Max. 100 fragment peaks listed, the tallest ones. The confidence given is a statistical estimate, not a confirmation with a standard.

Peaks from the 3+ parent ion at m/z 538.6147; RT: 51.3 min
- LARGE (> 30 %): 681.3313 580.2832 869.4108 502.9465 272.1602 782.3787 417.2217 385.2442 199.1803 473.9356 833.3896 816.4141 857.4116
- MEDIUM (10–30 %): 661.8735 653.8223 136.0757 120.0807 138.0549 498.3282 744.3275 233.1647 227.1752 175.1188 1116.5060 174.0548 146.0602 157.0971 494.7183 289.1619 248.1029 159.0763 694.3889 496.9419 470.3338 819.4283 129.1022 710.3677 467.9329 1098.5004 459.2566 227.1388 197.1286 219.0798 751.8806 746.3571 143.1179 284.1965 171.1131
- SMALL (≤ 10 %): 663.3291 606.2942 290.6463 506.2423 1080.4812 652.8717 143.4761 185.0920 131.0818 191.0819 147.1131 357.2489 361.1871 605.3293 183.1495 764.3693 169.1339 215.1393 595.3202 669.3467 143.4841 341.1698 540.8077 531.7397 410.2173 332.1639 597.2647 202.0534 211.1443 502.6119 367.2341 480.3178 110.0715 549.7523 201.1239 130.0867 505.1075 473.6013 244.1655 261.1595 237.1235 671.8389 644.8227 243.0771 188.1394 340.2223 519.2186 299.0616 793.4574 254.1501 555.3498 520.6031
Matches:
1. TGILLGW[Trp->Kynurenin]STTYQNR	90%
Precursor mass error: +0.8 ppm; Cleavages seen: 12 of 13; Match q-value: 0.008; Observed mass: 1612.822 Da; Residues whose order the peaks leave open: T1-G2
Labelled peaks: 681.3313 y(5); 580.2832 y(4); 869.4108 y(7); 272.1602 b(3); 782.3787 y(6); 417.2217 y(3); 385.2442 b(4); 199.1803 internal-IL-28; 136.0757 imm(Y); 498.3282 b(5); 227.1752 internal-IL; 175.1188 y(1); 1116.5060 y(9); 289.1619 y(2); 248.1029 internal-GW[Trp->Kynurenin]; 159.0763 b(2); 470.3338 a(5); 1098.5004 y(9)-18; 143.1179 internal-GI-28; 284.1965 internal-GIL; 171.1131 internal-GI; 606.2942 y(10)-18^2; 290.6463 y(4)^2; 131.0818 a(2); 357.2489 a(4); 361.1871 internal-LGW[Trp->Kynurenin]; 764.3693 y(6)-18; 341.1698 y(5)^2; 332.1639 y(5)-18^2; 367.2341 b(4)-18; 480.3178 b(5)-18; 549.7523 y(9)-18^2; 244.1655 a(3); 671.8389 y(11)^2; 254.1501 b(3)-18; 555.3498 b(6)

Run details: Source species: Caenorhabditis elegans. The sample: treatment: BS3 cross-linking; dose: 0.5 mM BS3; extract: in-gel trypsin digest of cross-linked bands. The proteins had been digested by trypsin. Run on Orbitrap Ascend.